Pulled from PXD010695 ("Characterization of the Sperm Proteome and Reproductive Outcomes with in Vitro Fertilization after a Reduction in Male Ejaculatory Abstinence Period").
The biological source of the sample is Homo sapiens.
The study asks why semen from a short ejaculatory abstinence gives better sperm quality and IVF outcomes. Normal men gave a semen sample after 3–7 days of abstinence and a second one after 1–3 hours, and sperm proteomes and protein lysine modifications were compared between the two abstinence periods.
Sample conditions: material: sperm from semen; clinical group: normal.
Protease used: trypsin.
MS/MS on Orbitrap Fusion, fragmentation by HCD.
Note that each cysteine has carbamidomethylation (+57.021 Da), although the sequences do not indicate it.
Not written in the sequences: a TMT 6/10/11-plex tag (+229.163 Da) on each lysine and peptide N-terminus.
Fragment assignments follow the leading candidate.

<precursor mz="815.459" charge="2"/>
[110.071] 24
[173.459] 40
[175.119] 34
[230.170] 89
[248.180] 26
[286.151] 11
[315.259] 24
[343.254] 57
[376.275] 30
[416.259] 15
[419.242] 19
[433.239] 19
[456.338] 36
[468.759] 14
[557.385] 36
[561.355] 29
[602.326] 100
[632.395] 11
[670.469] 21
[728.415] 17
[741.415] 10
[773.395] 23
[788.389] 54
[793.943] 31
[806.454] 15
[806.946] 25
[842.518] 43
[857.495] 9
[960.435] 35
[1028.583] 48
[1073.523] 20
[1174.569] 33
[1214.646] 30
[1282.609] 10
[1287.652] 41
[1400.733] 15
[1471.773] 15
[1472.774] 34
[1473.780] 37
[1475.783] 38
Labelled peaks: {"175.119": "y1", "230.170": "whole tag", "286.151": "y2-NH3", "315.259": "a1", "343.254": "b1", "416.259": "y3", "456.338": "b2", "557.385": "b3", "602.326": "y5", "670.469": "b4", "788.389": "y7", "806.454": "precursor-H2O++", "806.946": "precursor-NH3++", "842.518": "b6", "960.435": "y9", "1028.583": "b8", "1073.523": "y10", "1174.569": "y11", "1214.646": "b10", "1287.652": "y12"}
Sequence: LLTIGDAN[Deamidated]GEIQR - 99%
Formula: C67[13C]4H121N18[15N]O24
Theoretical neutral mass: 1628.8936 Da
Share of listed intensity explained: 63%
Backbone bonds with an ion: 8 of 12
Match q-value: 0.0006
Organism: Homo sapiens
Neutral mass: 1628.903 Da